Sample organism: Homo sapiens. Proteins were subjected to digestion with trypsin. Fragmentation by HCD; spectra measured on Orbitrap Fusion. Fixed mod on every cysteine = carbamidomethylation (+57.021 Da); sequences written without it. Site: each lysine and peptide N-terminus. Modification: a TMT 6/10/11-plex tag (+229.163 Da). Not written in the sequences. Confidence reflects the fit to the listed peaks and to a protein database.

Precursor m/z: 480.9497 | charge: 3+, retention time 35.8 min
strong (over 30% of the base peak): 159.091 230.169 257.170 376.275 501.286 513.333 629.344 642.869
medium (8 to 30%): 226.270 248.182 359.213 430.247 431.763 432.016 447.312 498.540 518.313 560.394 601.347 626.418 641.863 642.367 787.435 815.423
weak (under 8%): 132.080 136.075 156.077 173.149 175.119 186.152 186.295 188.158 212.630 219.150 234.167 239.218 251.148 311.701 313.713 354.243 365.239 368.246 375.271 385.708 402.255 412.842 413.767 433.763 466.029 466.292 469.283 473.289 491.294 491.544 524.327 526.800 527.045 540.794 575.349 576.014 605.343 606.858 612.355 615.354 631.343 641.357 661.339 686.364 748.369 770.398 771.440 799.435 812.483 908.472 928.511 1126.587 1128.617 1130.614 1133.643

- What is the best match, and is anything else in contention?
  EAAQWLHK
Reliability: near certain
Other candidates: -

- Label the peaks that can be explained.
  imm. W: 159.09
cleaved tag: 230.17
internal LH: 251.15
y2++: 257.17
y3++: 313.71
b1: 359.21
y1: 376.28
a2: 402.26
b2: 430.25
a3: 473.29
b3: 501.29
y2: 513.33
a4: 601.35
y3: 626.42
b4: 629.34
b5: 815.42
b6: 928.51

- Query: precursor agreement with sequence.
  The theoretical value, m/z 480.9503, yields a relative error of -1.3 ppm.